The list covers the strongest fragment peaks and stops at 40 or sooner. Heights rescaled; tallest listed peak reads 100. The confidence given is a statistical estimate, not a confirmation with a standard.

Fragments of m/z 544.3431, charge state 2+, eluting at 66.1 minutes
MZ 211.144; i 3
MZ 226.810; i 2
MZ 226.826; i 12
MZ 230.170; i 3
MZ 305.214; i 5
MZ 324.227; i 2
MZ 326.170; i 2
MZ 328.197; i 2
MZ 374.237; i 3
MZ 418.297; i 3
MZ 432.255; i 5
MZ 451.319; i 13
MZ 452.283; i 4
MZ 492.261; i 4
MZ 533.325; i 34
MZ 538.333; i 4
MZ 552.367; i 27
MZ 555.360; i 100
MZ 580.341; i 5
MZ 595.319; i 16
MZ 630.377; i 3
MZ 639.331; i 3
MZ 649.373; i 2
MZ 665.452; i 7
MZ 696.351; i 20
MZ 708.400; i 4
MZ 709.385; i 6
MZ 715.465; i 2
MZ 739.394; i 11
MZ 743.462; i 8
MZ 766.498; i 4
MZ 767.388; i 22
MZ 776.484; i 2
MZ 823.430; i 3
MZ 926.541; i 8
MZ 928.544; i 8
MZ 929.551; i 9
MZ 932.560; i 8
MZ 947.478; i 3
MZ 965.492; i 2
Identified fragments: y(5) 555.360 | b(1) +[TMTpro]-L 418.297 | b(2) +D 533.325 | b(3) +P 630.377 | b(4) +L 743.462 | y(3)-NH3 328.197 | y(5)-NH3 538.333 | a(4) 715.465 | internal PL 211.144 | internal PLI 324.227 | internal DPL 326.170 | whole tag 305.214
Best match: [TMTpro]-LDPLIGR - outside chance, 35%; or [TMTpro]-IDPLIGR - outside chance, 35%
Neutral mass: 1086.672 Da

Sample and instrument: Organism of origin: Bdellovibrio bacteriovorus HD100. Sample details: strain: HD100 and K-12 MG1655; material: cell pellet; genotype: wild type; medium: Ca/HEPES buffer. Cleaved with trypsin. The peptides were measured on Orbitrap Fusion Lumos.